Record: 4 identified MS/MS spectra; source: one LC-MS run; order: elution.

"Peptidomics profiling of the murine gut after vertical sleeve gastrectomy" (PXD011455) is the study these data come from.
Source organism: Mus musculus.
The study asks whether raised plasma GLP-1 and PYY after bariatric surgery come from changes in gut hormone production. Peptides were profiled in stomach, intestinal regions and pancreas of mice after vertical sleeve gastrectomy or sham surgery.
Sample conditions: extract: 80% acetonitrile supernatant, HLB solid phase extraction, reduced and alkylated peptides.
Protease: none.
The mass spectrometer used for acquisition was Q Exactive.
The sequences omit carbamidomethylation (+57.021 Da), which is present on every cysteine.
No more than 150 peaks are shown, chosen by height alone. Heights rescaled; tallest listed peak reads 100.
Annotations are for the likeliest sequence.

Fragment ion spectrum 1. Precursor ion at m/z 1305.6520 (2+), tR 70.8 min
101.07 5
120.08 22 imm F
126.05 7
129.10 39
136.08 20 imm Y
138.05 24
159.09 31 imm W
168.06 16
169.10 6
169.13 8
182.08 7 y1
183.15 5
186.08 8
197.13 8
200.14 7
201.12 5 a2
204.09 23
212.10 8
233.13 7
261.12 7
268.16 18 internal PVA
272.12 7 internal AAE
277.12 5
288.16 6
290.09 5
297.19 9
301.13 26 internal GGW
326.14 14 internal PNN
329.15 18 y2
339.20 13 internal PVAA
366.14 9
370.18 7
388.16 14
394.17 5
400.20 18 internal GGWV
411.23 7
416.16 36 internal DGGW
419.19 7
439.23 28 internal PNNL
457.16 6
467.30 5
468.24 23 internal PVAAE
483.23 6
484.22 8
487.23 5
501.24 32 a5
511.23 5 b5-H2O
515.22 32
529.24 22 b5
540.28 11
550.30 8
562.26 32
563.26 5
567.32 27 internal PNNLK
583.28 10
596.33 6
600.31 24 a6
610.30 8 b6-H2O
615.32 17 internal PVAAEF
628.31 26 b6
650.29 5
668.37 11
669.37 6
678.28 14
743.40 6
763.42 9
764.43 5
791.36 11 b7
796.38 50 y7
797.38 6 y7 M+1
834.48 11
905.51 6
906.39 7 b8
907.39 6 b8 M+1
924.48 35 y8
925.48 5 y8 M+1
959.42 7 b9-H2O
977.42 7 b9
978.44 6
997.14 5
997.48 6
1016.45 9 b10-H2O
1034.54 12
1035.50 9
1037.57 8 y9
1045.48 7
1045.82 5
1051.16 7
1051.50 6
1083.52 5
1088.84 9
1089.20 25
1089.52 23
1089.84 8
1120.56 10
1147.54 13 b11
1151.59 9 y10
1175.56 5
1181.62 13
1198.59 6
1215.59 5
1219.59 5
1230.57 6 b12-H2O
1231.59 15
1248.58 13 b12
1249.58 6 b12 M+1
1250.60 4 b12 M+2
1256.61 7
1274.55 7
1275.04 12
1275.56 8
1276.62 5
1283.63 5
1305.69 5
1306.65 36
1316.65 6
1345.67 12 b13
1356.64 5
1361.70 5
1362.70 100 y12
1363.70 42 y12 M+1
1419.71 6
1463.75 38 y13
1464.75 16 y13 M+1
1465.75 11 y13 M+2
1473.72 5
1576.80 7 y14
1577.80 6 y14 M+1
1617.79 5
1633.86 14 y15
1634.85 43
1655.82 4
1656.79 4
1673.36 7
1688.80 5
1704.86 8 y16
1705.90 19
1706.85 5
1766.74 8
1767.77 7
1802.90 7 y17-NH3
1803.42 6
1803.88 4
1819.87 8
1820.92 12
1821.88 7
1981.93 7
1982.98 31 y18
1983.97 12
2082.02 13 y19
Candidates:
* LDGGWVYDAGLTPNNLKPVAAEFY (prob. 99%)

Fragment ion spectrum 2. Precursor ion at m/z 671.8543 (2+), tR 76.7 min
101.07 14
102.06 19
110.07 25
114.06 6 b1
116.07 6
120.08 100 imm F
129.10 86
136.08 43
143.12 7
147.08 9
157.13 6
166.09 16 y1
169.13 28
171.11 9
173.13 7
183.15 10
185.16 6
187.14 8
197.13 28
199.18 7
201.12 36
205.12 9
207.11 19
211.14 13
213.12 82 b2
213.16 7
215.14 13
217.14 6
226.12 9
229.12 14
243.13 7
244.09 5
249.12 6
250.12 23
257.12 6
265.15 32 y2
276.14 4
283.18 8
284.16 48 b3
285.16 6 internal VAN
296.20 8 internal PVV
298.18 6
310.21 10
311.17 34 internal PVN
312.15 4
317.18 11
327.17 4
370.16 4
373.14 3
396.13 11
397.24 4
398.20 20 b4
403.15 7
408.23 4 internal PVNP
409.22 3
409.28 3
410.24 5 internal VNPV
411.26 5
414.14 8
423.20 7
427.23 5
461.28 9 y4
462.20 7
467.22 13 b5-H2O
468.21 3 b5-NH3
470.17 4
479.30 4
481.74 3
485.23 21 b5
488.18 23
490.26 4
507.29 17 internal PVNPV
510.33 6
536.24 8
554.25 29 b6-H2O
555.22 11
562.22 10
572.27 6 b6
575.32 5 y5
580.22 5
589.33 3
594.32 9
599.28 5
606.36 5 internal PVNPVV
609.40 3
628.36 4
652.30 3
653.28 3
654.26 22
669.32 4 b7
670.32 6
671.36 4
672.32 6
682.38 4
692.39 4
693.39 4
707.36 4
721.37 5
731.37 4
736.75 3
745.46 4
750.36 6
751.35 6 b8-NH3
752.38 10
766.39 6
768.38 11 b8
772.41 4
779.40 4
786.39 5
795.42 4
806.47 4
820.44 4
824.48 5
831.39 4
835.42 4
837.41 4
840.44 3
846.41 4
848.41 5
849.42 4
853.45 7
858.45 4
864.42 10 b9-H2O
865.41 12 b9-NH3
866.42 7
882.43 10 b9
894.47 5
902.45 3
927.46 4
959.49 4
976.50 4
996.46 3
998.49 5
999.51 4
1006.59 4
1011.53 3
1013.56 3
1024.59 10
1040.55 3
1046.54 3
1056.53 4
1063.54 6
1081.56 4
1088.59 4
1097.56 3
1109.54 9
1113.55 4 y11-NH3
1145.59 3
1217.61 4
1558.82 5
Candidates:
* [Acetyl]-AVANSSPVNPVVF (prob. 99%)

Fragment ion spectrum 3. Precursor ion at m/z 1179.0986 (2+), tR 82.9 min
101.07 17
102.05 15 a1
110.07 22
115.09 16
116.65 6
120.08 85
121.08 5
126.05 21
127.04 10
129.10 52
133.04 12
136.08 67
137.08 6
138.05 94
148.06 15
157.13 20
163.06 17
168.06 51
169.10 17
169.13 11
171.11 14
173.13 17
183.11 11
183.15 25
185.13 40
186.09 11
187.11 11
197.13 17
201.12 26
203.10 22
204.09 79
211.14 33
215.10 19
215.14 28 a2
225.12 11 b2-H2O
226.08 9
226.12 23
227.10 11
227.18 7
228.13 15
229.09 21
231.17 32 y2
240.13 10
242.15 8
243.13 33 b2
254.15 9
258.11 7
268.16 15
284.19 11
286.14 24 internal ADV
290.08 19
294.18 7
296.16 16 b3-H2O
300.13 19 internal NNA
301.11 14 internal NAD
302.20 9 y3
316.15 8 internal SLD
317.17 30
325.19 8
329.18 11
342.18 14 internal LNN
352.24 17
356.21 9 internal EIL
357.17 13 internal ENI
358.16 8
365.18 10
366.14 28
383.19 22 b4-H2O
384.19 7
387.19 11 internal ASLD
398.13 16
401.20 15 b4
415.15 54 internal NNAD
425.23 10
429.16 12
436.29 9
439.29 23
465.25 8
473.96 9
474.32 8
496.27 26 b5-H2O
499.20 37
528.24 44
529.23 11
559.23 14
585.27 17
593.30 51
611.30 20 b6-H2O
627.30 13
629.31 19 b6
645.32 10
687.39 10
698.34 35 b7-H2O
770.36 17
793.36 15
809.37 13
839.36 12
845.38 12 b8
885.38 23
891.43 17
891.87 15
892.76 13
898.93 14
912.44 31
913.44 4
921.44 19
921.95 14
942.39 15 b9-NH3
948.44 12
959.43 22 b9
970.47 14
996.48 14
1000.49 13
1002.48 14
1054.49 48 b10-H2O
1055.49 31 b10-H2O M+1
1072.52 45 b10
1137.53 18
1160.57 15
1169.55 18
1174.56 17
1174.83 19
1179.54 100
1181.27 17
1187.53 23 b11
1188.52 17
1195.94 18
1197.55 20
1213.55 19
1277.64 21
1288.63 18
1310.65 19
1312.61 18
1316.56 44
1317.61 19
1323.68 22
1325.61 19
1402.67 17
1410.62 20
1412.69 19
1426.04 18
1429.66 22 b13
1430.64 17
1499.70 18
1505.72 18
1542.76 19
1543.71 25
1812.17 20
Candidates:
* EIASLDSENIDEILNNADVALV (prob. 90%)

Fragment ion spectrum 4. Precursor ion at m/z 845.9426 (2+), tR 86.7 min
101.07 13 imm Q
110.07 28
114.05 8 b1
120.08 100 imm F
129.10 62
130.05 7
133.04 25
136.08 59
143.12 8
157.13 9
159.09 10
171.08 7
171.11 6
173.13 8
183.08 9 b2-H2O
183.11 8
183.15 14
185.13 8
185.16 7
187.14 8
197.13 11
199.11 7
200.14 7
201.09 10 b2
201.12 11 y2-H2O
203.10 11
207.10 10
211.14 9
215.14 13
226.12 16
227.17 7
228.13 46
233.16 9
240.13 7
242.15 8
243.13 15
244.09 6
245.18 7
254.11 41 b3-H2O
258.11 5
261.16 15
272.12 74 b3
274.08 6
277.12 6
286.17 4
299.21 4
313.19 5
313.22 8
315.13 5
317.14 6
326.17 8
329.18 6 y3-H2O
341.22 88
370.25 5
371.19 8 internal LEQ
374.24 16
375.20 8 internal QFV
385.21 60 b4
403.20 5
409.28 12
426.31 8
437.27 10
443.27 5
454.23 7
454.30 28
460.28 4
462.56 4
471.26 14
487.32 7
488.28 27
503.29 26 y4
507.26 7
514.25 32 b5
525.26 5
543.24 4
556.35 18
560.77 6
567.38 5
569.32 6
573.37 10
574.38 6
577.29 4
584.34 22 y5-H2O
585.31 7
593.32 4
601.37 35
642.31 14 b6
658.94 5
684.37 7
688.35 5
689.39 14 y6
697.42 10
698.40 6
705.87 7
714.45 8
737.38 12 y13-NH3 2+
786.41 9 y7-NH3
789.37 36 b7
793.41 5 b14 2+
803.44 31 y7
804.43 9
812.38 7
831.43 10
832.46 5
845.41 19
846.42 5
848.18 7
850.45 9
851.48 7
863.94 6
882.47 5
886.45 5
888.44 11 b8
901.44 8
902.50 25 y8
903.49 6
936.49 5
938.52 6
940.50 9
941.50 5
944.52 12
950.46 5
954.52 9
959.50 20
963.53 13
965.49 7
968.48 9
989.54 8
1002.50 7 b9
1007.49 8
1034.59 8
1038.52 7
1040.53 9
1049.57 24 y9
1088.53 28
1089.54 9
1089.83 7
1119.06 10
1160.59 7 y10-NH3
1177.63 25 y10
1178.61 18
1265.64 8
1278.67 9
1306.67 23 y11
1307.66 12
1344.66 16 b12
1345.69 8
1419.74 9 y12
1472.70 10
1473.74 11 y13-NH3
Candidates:
* [Acetyl]-ASALEQFVNSVRQLS (prob. 99%)